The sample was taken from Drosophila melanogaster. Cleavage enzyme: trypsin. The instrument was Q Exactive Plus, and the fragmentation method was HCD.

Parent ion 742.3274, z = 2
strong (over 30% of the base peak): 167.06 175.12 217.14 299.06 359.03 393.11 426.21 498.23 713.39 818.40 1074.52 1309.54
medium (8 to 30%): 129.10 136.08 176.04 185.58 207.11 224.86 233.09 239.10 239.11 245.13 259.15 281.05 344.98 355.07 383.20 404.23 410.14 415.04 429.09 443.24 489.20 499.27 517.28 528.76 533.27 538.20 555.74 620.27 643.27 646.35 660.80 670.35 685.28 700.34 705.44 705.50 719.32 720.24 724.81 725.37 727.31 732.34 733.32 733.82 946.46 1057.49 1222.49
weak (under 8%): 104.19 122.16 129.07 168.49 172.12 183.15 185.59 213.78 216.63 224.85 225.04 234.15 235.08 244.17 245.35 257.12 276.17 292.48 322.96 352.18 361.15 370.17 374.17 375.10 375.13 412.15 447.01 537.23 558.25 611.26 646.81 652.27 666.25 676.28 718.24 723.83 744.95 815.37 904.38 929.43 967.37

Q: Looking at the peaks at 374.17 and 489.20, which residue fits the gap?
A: The residue mass of aspartate (D) is 115.03, which matches the gap of 115.03.

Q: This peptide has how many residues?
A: Residue count: 12.

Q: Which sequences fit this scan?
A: MIEDYEADRADR [near certain]

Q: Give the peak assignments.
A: 175.12: y1+ +R | 517.28: y4+ +RAD | 352.18: y6++ +AD | 498.23: y8++ +YE | 555.74: y9++ +D | 620.27: y10++ +E | 245.13: b2+ +MI | 374.17: b3+ +E | 489.20: b4+ +D | 967.37: b8+ | 1309.54: b11+ +RAD | 499.27: y4-H2O+ | 815.37: y7-NH3+ | 1222.49: y10-NH3+ | 611.26: y10-H2O++ | 217.14: a2+ | 733.32: parent-H2O++ | 733.82: parent-NH3++ | 136.08: imm(Y)